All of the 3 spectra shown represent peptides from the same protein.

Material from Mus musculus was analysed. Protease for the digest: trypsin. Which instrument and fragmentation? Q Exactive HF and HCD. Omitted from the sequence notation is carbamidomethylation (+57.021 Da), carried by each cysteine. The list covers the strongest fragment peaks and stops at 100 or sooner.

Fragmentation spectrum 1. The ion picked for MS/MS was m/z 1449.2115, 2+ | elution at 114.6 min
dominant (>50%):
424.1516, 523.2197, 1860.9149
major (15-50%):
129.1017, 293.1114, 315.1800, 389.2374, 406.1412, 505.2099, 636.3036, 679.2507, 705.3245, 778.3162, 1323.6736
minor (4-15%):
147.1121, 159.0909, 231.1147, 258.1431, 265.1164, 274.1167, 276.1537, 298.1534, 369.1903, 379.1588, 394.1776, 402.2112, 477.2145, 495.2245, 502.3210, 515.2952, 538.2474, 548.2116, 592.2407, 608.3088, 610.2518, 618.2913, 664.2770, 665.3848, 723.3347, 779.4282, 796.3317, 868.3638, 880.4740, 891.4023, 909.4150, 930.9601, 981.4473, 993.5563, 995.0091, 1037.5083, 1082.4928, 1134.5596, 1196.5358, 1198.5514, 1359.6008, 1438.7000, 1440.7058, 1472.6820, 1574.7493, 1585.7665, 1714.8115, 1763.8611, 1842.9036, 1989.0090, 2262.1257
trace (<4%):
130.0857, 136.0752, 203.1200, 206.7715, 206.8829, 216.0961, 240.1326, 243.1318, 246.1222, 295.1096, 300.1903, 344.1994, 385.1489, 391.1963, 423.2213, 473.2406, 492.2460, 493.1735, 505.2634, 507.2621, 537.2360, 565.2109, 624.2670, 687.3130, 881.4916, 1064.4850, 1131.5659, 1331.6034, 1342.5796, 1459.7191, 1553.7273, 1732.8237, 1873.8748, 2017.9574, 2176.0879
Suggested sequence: EYMVISWKPPLDDGGSEITNYIIEK - 0.99
Fragment matches:
1860.91 y17
424.15 b3
523.22 b4
129.10 y1-H2O
293.11 b2
389.24 y3
636.30 b5
1323.67 y12
406.14 b3-H2O
315.18 int WK
705.32 b6-H2O
505.21 b4-H2O
723.33 b6
930.96 y17++
276.15 y2
502.32 y4
891.40 b7-H2O
1438.70 y13
159.09 immonium W
880.47 y7
1440.71 parent-NH3++
1842.90 y17-H2O
1989.01 y18
1763.86 y16
147.11 y1
495.22 a4
258.14 y2-H2O
274.12 int SW
402.21 int SWK
1134.56 b9
665.38 y5
779.43 y6
515.30 int ISWK
618.29 b5-H2O
995.01 y18++
394.18 int YMV
608.31 a5
1198.55 b21++
909.42 b7
538.25 int PPLDD
993.56 y8
265.12 a2
1037.51 b8
231.11 int MV
379.16 int TNY
2262.13 y20
1574.75 b13
136.08 immonium Y
1553.73 y14
1459.72 b12
423.22 int PPLD
507.26 int YMVI
1131.57 y20++
492.25 int ITNY
130.09 y1-NH3
216.10 int TN
295.11 int YM
243.13 int EI
300.19 int VIS
391.20 int NYI
246.12 int SW-CO
203.12 int MV-CO
344.20 int MVI
2017.96 b18

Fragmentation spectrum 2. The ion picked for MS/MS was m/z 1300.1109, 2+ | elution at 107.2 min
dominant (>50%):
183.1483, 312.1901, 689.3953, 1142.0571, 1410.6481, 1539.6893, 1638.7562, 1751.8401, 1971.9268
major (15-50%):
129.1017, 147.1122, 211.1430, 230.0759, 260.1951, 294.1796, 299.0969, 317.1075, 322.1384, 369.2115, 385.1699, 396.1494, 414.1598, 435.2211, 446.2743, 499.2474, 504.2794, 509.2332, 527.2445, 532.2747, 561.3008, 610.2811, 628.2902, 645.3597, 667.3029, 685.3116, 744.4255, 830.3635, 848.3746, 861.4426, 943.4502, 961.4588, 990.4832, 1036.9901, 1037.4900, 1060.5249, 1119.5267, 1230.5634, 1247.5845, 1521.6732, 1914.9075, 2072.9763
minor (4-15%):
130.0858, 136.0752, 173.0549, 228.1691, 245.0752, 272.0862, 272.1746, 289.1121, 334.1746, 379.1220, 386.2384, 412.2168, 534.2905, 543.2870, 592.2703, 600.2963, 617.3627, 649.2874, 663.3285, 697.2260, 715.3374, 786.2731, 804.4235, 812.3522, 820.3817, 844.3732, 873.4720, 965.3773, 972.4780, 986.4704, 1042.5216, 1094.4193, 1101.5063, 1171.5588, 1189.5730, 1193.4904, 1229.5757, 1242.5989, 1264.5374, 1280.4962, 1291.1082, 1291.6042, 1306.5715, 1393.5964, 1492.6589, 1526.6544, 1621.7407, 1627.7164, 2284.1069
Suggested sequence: DGGSPITGYLVEYQEEGDKDWIK - 0.99
Fragment matches:
1539.69 y12
1638.76 y13
1410.65 y11
183.15 int PI-CO
1751.84 y14
312.19 int PIT
689.40 y5
1142.06 y19++
1971.93 y16
848.37 b9
861.44 y7
414.16 b5
317.11 b4
446.27 y3
1119.53 y9
211.14 int PI
396.15 b5-H2O
830.36 b9-H2O
2072.98 y17
961.46 b10
1247.58 y10
1037.49 y17++ 13C
990.48 y8
294.18 int PIT-H2O
527.24 b6
645.36 int PITGYL
532.27 int PITGY
147.11 y1
610.28 b7-H2O
628.29 b7
230.08 b3
561.30 y4
685.31 b8
260.20 y2
1230.56 y10-NH3
1036.99 y17++
943.45 b10-H2O
369.21 int PITG
1914.91 y15
667.30 b8-H2O
299.10 b4-H2O
509.23 b6-H2O
435.22 int ITGY
1521.67 y12-H2O
322.14 int TGY
1060.52 b11
129.10 y1-H2O
499.25 a6
1291.60 parent-NH3++
820.38 a9
1101.51 y9-H2O
136.08 immonium Y
130.09 y1-NH3
986.47 y16++
289.11 a4
1189.57 b12
1229.58 y10-H2O
334.17 int GYL
1042.52 b11-H2O
173.05 b2
1242.60 y22++
804.42 y6
1291.11 parent-H2O++
543.29 y4-H2O
1171.56 b12-H2O
972.48 y8-H2O
1621.74 y13-NH3
600.30 a7

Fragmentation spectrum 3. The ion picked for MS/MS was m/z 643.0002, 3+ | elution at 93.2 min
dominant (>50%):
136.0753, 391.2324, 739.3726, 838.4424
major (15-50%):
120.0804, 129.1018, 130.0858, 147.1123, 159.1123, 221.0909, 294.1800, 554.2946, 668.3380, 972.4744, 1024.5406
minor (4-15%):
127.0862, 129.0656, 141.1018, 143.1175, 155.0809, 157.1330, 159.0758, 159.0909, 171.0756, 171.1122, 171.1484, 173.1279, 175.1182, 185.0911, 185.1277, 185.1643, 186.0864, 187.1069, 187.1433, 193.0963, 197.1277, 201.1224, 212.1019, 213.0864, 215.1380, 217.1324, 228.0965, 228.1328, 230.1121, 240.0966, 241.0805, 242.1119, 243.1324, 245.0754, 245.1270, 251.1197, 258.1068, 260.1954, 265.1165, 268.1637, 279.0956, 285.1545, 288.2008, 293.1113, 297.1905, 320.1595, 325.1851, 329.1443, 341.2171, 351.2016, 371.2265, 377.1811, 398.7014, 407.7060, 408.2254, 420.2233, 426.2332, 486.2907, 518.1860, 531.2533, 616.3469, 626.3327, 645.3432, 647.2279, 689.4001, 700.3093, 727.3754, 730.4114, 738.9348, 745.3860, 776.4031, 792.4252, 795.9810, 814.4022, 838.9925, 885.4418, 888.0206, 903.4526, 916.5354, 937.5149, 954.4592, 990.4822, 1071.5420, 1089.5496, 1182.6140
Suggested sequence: YGVGPGITSASVVANYPFK - 0.99
Fragment matches:
136.08 immonium Y
391.23 y3
739.37 y6
838.44 y7
129.10 y1-H2O
147.11 y1
120.08 immonium F
668.34 y5
554.29 y4
221.09 b2
972.47 b11-H2O
159.11 int SV-CO
130.09 y1-NH3
294.18 y2
1024.54 y9
626.33 b7-H2O
217.13 int PF-CO
155.08 int GP
245.13 int PF
937.51 y8
143.12 int GI-CO
531.25 b6
171.11 int GI
285.15 int VAN
186.09 int AN
187.11 int SV
990.48 b11
212.10 int GPG
215.14 int IT
127.09 int GP-CO
159.08 int SA
745.39 b8
197.13 int IT-H2O
1182.61 y11
187.14 int IT-CO
268.16 int PGI
325.19 int GPGI
903.45 b10
885.44 b10-H2O
1071.54 b12-H2O
320.16 b3
814.40 b9-H2O
1089.55 b12
193.10 a2
377.18 b4

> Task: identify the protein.
Titin (Ttn, A2ASS6).